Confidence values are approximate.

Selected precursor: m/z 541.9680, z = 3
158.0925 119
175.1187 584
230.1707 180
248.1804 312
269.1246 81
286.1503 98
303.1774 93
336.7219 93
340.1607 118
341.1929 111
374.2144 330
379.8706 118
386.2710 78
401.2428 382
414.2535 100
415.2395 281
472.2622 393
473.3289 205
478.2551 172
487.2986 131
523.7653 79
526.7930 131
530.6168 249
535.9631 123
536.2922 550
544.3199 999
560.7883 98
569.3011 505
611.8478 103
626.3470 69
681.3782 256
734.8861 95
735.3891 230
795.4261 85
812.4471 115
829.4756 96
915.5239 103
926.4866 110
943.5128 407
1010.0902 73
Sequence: (+229.16)-RLSNENHGIAQR - secure, 99%
Modified residues: a TMT 6/10/11-plex tag on the N-terminus
Theoretical neutral mass: 1622.8804 Da
Precursor error: +1.1 ppm
Intensity explained: 69%
Bond coverage: 8 of 11
Protein: Inter-alpha-trypsin inhibitor heavy chain H2 (ITIH2, P19823)
Taxon: Homo sapiens
Measured neutral mass: 1622.882 Da
Order not shown by the fragments: L2-E5
Annotation:
| m/z | ion |
|---|---|
| 158.0925 | y1-NH3 |
| 175.1187 | y1 |
| 230.1707 | cleaved tag |
| 286.1503 | y2-NH3 |
| 303.1774 | y2 |
| 341.1929 | y6++ |
| 374.2144 | y3 |
| 386.2710 | b1 |
| 415.2395 | b5++ |
| 472.2622 | b6++ |
| 487.2986 | y4 |
| 535.9631 | precursor-H2O+++ |
| 536.2922 | precursor-NH3+++ |
| 544.3199 | y5 |
| 560.7883 | b8-NH3++ |
| 569.3011 | b8++ |
| 681.3782 | y6 |
| 795.4261 | y7 |
| 812.4471 | b5-NH3 |
| 829.4756 | b5 |
| 915.5239 | a6 |
| 926.4866 | b6-NH3 |
| 943.5128 | b6 |

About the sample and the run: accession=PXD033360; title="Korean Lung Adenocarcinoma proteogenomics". The sample was obtained from Homo sapiens. Sample conditions: material: lung tissue; clinical group: never-smoker lung adenocarcinoma without EGFR or ALK alteration; extract: tryptic peptides, high-pH reversed-phase fraction, global proteome; fraction: 18. Cleavage enzyme: trypsin. Spectra from Q Exactive, fragmentation method HCD.